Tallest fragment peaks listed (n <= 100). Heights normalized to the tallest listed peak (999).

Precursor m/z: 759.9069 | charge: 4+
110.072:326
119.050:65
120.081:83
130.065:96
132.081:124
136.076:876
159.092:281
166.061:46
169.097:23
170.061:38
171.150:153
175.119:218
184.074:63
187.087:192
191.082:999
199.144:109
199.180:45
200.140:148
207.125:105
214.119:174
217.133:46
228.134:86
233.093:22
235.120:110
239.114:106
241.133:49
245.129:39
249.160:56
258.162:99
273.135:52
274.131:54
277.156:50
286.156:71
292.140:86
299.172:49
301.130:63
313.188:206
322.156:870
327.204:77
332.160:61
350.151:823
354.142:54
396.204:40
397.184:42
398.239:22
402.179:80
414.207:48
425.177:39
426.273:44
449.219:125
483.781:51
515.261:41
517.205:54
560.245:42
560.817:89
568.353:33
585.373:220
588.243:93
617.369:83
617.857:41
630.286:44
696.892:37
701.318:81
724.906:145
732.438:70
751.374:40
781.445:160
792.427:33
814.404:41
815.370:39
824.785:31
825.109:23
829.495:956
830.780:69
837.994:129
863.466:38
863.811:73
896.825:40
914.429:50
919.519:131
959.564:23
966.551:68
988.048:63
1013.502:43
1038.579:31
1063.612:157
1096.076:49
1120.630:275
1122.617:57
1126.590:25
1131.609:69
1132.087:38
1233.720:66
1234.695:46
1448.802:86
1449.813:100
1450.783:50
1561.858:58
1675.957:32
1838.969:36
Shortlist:
1) YWVVNLADTHYIIGSAIGPHPFPTIVR (prob. 99%)
Mass error: -1.2 ppm | Bond coverage: 19 of 26 | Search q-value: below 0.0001 | Source protein: Tryptophan synthase (trp-3, P13228) | Protein positions: 481-507 | Observed mass: 3035.598 Da
Labelled peaks: y1 +R = 175.119; y5 = 585.373; y6 +F = 732.438; y7 +P = 829.495; y8 +H = 966.551; y8^2 = 483.781; y9 +P = 1063.612; y10 +G = 1120.630; y10^2 = 560.817; y11 +I = 1233.720; y11^2 = 617.369; y14 +GSA = 1448.802; y14^2 = 724.906; y15^2 +I = 781.445; y16^2 +I = 837.994; y17^2 +Y = 919.519; y18^2 +H = 988.048; y19^2 +T = 1038.579; y20^2 +D = 1096.076; y21^2 +A = 1131.609; y22^3 +L = 792.427; y24^3 +VN = 863.466; b2 +YW = 350.151; b3 +V = 449.219; y5-17 = 568.353; y21-18^2 = 1122.617; a2 = 322.156; int. VV-28 = 171.150; int. VV = 199.144; int. NL-28 = 200.140; int. PH-28 = 207.125; int. VN = 214.119; int. PF-28 = 217.133; int. NL = 228.134; int. PH = 235.120; int. TH = 239.114; int. PF = 245.129; int. YI-28 = 249.160; int. WV-28 = 258.162; int. HY-28 = 273.135; int. YI = 277.156; int. WV = 286.156; int. GPH = 292.140; int. NLA = 299.172; int. HY = 301.130; int. VVN = 313.188; int. VNL = 327.204; int. DTH = 354.142; int. VNLA = 398.239; int. THY = 402.179; int. ADTH = 425.177; int. VVNL = 426.273; int. THYI = 515.261; int. DTHY = 517.205; immonium H = 110.072; immonium F = 120.081; immonium Y = 136.076; immonium W = 159.092; y14 13C = 1449.813

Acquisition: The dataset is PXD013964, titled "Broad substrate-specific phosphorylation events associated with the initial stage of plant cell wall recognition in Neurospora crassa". Origin (species): Neurospora crassa. For digestion, trypsin was used. Recorded on Q Exactive.